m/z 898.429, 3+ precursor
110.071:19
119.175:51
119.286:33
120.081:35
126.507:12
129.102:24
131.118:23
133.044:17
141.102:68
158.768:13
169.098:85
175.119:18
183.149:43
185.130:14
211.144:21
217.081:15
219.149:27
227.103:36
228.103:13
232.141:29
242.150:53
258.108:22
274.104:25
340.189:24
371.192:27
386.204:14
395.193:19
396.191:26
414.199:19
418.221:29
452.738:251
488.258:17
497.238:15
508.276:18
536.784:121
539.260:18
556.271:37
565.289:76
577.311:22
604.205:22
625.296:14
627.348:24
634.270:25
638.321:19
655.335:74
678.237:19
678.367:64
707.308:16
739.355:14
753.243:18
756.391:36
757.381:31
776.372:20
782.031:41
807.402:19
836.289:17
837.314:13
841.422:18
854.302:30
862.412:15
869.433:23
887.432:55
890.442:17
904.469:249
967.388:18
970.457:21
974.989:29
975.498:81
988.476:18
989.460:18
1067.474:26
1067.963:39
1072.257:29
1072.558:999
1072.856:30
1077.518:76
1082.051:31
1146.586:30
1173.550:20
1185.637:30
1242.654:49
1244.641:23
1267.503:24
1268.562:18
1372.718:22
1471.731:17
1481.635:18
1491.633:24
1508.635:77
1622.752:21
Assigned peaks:
175.119	y1
232.141	y2
418.221	y3
565.289	y4
678.367	y5
807.402	y6
904.469	y7
452.738	y7 2+
975.498	y8
488.258	y8 2+
1072.558	y9
536.784	y9 2+
1185.637	y10
1242.654	y11
242.150	b2
371.192	b3
556.271	b6
655.335	b7
756.391	b8
887.432	b9
988.476	b10
1508.635	b15
638.321	b7-NH3
739.355	b8-NH3
869.433	b9-H2O
970.457	b10-H2O
627.348	a7
141.102	internal PA-CO
169.098	internal PA
183.149	internal LP-CO
211.144	internal LP
217.081	internal SE
227.103	internal PE
258.108	internal QE
274.104	internal SEG
340.189	internal PEI
395.193	internal PAPE
508.276	internal PAPEI
120.081	immonium F
133.044	immonium C(cam)
Sequence: LQEGGAVTMTC[+57.0215]SSEGLPAPEIFWGR
Reliability: confident
Runners-up: none
Modified residues: carbamidomethylation on C11; Theoretical neutral mass: 2692.2625 Da; Backbone bonds with an ion: 18 of 24; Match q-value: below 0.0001; Precursor neutral mass: 2692.265 Da; Residues whose order the peaks leave open: L1-Q2, G4-A6, C11-E14

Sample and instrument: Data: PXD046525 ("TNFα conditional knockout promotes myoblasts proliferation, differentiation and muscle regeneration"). The sample was obtained from Mus musculus. Recorded for this sample: material: primary myoblasts; genotype: floxed control (Tnf flox); time: 2 days differentiation; extract: cytoplasmic protein fraction. enzyme=trypsin. MS2 spectra: HCD, acquired on Orbitrap Exploris 480.